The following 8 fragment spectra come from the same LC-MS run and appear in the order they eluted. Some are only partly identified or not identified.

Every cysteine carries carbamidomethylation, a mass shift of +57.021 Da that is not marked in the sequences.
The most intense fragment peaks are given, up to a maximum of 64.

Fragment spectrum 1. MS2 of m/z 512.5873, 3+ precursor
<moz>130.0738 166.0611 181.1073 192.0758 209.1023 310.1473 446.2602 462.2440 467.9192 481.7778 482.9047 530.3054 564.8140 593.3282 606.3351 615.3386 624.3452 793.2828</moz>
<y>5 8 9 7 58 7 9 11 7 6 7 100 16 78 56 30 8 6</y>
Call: AHTS(+79.97)PAPAPRPTPR
Reliability: fairly confident, 90%
Other contenders: none in contention
Error: -0.3 ppm | Bonds covered: 5 of 13 | From protein: Arf-GAP with Rho-GAP domain, ANK repeat and PH domain-containing protein 1 (ARAP1, Q96P48)
Matched peaks:
530.3054: y10(2+)
209.1023: b2
615.3386: y12-H3PO4(2+)
564.8140: y11-H3PO4(2+)
181.1073: a2
446.2602: y8(2+)
310.1473: b3
481.7778: y9(2+)

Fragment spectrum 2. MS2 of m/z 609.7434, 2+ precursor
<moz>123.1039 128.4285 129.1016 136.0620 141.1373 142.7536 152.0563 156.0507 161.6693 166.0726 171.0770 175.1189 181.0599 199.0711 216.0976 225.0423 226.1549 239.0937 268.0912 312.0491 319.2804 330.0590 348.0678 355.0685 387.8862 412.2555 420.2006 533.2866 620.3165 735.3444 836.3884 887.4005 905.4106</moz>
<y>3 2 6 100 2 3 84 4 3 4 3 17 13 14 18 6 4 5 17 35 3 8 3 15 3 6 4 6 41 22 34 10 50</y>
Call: SQS(+79.97)TDSLNMR
Reliability: confident, 99%
Other contenders: none in contention
Error: -2.1 ppm | Bonds covered: 7 of 9 | From protein: Rho guanine nucleotide exchange factor 2 (ARHGEF2, Q92974) | Specificity: one end was not made by the enzyme
Matched peaks:
905.4106: y8-H3PO4
620.3165: y5
836.3884: y7
735.3444: y6
216.0976: b2
175.1189: y1
199.0711: b2-NH3
533.2866: y4
420.2006: y3

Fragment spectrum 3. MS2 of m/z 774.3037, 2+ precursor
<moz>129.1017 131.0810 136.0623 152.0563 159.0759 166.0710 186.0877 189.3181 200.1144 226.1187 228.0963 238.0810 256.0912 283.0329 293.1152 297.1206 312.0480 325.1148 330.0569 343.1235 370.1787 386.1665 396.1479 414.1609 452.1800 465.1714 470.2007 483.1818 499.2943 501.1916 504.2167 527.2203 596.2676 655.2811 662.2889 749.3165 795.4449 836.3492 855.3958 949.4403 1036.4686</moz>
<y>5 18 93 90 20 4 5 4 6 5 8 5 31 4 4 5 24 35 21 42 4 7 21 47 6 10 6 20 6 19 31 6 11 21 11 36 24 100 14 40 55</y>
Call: SAS(+79.97)DASISSGTHGQY
Reliability: fairly confident, 90%
Other contenders: S(+79.97)ASDASISSGTHGQY [doubtful, 5%]
The doubt is over which residue is modified.
Error: -0.5 ppm | Bonds covered: 7 of 14 | From protein: Synaptojanin-2 (SYNJ2, O15056) | Specificity: one end was not made by the enzyme
Matched peaks for the first candidate:
836.3492: y8
1036.4686: y10
414.1609: b5-H3PO4
343.1235: b4-H3PO4
949.4403: y9
749.3165: y7
504.2167: y4
159.0759: b2
501.1916: b6-H3PO4
131.0810: a2
662.2889: y6
228.0963: b3-H3PO4
186.0877: int GQ
283.0329: int S(+79.97)D
293.1152: y2-NH3

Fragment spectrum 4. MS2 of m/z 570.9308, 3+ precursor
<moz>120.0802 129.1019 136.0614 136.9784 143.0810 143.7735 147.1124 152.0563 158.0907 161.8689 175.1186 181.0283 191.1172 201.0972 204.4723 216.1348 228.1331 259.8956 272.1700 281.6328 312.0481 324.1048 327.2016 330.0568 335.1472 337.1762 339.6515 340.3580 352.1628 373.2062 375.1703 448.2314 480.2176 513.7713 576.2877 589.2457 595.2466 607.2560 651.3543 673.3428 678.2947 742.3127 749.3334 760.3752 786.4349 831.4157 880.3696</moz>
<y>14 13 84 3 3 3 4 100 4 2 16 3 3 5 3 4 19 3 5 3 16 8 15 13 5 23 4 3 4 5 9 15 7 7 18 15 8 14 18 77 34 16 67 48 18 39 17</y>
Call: RS(+79.97)PSVAAMASPQLCR
Reliability: fairly confident, 95%
Other contenders: none in contention
Error: -2.2 ppm | Bonds covered: 11 of 14 | From protein: Isoform 2 of 3-mercaptopyruvate sulfurtransferase (MPST, P25325-2) | Specificity: one end was not made by the enzyme
Matched peaks:
673.3428: y5
749.3334: b7
760.3752: y6
831.4157: y7
678.2947: b6
337.1762: y5(2+)
576.2877: y4
651.3543: b7-H3PO4
880.3696: b8
175.1186: y1
589.2457: b5-H2O
448.2314: y3
607.2560: b5
375.1703: b7(2+)
324.1048: b2
335.1472: y2
339.6515: b6(2+)
158.0907: y1-NH3
143.0810: int AA

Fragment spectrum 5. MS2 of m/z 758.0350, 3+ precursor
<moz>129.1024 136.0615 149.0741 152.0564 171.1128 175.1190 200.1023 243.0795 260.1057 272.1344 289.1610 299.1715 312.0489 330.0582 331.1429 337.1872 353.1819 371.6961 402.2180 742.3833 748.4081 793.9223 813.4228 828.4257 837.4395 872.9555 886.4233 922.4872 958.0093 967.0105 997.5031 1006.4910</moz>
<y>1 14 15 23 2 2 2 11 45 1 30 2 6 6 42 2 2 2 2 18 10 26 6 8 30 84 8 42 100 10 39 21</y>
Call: MQAVASPVRPAS(+79.97)PSAPLQDNR
Reliability: confident, 99%
Other contenders: none in contention
Error: +0.0 ppm | Bonds covered: 8 of 20 | From protein: Filamin A-interacting protein 1-like (FILIP1L, Q4L180) | Specificity: one end was not made by the enzyme
Matched peaks:
958.0093: y19-H3PO4(2+)
872.9555: y17-H3PO4(2+)
260.1057: b2
922.4872: b9-H2O
331.1429: b3
997.5031: y9
289.1610: y2
837.4395: y16-H3PO4(2+)
793.9223: y15-H3PO4(2+)
742.3833: y6
243.0795: b2-NH3
886.4233: y16(2+)
813.4228: y7
371.6961: y6(2+)
353.1819: int PSAP
175.1190: y1
299.1715: int QAV
200.1023: int QA
171.1128: int AV
272.1344: y2-NH3

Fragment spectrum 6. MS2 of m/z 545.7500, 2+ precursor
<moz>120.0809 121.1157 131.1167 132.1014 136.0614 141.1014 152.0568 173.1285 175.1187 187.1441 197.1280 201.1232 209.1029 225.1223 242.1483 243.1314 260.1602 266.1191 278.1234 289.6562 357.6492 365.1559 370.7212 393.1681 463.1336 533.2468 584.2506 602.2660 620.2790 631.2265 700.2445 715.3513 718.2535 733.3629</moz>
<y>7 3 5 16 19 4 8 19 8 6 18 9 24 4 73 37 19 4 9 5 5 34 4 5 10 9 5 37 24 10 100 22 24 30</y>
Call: AHSS(+79.97)PASLQL
Reliability: tentative, 55%
Other contenders: AHS(+79.97)SPASLQL [tentative, 40%]
The doubt is over which residue is modified.
From protein: Transcriptional coactivator YAP1 (YAP1, P46937)
Matched peaks for the first candidate:
700.2445: b7-H2O
242.1483: y2-H2O
243.1314: y2-NH3
365.1559: b4-H3PO4
733.3629: b8-H3PO4
209.1029: b2
718.2535: b7
620.2790: b7-H3PO4
173.1285: int SL-CO
260.1602: y2
132.1014: y1
463.1336: b4
631.2265: b6
533.2468: b6-H3PO4
278.1234: b3-H2O
201.1232: int SL

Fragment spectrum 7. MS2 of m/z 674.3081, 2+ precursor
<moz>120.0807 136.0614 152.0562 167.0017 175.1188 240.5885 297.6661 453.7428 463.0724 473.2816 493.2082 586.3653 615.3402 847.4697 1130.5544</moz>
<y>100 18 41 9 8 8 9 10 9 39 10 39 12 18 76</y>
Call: FS(+79.97)ADNFIGIQR
Reliability: fairly confident, 90%
Other contenders: none in contention
Error: -0.3 ppm | Bonds covered: 4 of 10 | From protein: Cyclin-Y-like protein 1 (CCNYL1, Q8N7R7) | Specificity: one end was not made by the enzyme
Matched peaks:
120.0807: imm F
586.3653: y5
473.2816: y4
847.4697: y7
175.1188: y1

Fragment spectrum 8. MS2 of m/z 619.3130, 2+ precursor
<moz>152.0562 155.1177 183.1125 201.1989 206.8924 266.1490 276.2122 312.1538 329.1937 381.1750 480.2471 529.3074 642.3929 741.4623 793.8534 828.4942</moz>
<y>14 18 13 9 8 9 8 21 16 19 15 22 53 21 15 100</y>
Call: S(+79.97)LESVLSLGPR
Reliability: confident, 99%
Other contenders: none in contention
Error: -0.1 ppm | Bonds covered: 5 of 10 | From protein: Non-receptor tyrosine-protein kinase TNK1 (TNK1, Q13470)
Matched peaks:
828.4942: y8
642.3929: y6
529.3074: y5
741.4623: y7
312.1538: b3-H3PO4
329.1937: y3
183.1125: b2-H3PO4

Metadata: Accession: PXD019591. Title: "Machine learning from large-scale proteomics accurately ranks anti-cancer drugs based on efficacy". The sample derives from Homo sapiens. Recorded for this sample: material: cancer cell line. Proteolysis was carried out with trypsin. Tandem mass spectra were obtained on Q Exactive Plus.